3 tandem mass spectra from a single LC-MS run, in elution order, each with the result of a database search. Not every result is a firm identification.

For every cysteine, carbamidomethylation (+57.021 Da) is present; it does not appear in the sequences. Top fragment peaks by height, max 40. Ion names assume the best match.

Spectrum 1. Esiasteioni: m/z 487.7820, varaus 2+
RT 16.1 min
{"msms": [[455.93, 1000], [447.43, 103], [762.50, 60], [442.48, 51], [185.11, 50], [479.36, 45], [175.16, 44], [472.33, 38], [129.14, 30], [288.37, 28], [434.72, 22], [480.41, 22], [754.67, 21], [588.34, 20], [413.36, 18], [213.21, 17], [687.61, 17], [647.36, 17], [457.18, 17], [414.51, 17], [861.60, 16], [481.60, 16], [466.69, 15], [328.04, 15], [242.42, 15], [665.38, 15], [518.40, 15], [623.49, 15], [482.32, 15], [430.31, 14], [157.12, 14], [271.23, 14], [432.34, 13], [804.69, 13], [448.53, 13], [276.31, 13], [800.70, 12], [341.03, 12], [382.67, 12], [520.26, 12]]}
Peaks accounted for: none made
Best candidate: unassigned

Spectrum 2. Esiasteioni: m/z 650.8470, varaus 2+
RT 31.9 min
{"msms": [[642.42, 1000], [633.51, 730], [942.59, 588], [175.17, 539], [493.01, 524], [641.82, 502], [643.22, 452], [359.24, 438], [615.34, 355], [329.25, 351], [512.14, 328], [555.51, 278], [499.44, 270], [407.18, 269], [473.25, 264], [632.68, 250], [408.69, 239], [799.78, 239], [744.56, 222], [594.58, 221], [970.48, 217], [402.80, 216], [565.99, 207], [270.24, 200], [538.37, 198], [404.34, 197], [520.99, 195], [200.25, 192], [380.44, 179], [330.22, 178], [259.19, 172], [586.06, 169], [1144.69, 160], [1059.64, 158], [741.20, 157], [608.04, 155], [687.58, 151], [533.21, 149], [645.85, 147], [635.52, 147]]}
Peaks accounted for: none made
Best candidate: not identified

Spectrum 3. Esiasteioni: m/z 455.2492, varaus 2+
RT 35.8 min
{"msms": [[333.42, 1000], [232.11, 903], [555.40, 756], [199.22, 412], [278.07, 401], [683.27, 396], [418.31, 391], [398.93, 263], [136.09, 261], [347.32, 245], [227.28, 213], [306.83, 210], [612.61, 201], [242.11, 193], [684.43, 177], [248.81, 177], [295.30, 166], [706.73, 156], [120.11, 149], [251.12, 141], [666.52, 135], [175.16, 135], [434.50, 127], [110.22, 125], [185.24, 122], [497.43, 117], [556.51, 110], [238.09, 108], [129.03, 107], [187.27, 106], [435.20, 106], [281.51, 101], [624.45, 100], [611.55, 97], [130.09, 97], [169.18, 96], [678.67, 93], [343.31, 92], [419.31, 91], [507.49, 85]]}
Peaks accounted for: y1 +R (175.16); y2 +G (232.11); y6 (683.27); y7++ +L (398.93); b2 +LL (227.28); a2 (199.22); imm(H) (110.22); y6 isotope (684.43)
Best candidate: LLNEAHGR
Match confidence: 0.45

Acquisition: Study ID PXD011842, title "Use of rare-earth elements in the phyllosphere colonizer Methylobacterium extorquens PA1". The sample was prepared from Methylorubrum extorquens PA1. Sample conditions: strain: PA1; material: bacterial cells. Protease used: trypsin. Precursors were fragmented using HCD; instrument: Orbitrap Fusion. Expect fragment mass errors of up to 0.5 m/z.